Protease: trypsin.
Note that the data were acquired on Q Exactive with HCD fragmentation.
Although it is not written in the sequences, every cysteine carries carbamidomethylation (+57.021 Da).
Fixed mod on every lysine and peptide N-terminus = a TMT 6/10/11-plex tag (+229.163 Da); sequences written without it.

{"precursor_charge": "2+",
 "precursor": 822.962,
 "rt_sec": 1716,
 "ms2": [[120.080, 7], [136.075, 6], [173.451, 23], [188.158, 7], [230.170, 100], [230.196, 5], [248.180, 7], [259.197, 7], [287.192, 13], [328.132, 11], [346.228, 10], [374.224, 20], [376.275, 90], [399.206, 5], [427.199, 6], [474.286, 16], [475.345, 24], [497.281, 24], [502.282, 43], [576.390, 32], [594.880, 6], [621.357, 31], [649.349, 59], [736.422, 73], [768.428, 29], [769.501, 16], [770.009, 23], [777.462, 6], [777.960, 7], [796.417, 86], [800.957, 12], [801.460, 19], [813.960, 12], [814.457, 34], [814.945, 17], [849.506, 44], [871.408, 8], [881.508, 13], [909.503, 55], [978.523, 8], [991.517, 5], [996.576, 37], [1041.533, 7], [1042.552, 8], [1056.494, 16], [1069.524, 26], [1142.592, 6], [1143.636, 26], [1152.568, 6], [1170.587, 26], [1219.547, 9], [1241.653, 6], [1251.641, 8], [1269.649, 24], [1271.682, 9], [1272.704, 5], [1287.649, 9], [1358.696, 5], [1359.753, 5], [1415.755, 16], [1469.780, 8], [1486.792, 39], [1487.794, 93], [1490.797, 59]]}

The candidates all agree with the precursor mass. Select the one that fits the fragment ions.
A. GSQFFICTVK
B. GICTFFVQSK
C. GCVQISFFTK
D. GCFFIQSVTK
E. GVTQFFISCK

A, sequence GSQFFICTVK. Matches among the b and y ions: 16 for A, 3 for B, 3 for C, 5 for D and 5 for E.

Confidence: 99%
Explained peaks: [(230.170, "tag ion"), (376.275, "y1+"), (796.417, "b5+"), (736.422, "y4+"), (649.349, "b4+"), (909.503, "b6+"), (849.506, "y5+"), (502.282, "b3+"), (996.576, "y6+"), (814.457, "parent-NH3++"), (576.390, "y3+"), (621.357, "a4+"), (768.428, "a5+"), (1170.587, "b8+"), (1143.636, "y7+"), (1069.524, "b7+"), (475.345, "y2+"), (1269.649, "b9+"), (374.224, "b2+"), (474.286, "a3+"), (881.508, "a6+"), (287.192, "b1+"), (813.960, "parent-H2O++"), (346.228, "a2+"), (1251.641, "b9-H2O+"), (1041.533, "a7+"), (259.197, "a1+"), (120.080, "immonium F"), (1152.568, "b8-H2O+"), (1241.653, "a9+"), (1142.592, "a8+")]